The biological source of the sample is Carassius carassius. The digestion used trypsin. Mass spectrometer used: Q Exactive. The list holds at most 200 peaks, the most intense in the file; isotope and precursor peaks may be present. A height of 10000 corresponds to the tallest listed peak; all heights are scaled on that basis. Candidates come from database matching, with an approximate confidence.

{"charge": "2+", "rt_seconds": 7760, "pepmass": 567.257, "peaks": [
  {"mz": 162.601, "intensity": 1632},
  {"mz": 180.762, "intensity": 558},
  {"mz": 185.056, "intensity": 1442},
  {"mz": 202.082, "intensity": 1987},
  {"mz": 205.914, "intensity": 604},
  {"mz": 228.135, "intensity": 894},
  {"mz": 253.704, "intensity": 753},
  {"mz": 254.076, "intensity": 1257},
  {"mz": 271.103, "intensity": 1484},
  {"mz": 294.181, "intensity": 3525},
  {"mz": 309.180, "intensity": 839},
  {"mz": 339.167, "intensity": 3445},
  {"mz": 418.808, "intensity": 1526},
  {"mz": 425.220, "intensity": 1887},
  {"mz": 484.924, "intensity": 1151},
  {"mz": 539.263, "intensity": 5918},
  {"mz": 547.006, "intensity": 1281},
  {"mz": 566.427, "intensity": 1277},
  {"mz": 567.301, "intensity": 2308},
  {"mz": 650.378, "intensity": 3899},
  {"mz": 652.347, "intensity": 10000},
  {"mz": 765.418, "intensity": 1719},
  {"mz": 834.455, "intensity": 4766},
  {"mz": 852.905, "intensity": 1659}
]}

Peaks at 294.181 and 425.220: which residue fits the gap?
Gap 131.039: methionine (M), residue mass 131.040.

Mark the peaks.
294.181 is y2, 425.220 is y3, 539.263 is y4, 652.347 is y5, 202.082 is b2, 834.455 is y7-98, 185.056 is b2-17, 271.103 is b3-98, 228.135 is internal LN

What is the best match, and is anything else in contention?
SNS[Phospho]LLNMFK [0.99]

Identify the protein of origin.
Metabotropic glutamate receptor 5 (LOC113060871, A0A6P6LMW4, Carassius auratus), residues 882 to 890 (shared; other genes: 1).

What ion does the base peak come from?
The identity of the m/z 652.347 peak is y5: the last 5 residues (LNMFK), charge 1+.

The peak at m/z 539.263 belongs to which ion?
It is y4 at m/z 539.263: the last 4 residues (NMFK), charge 1+.

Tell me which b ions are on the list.
b2.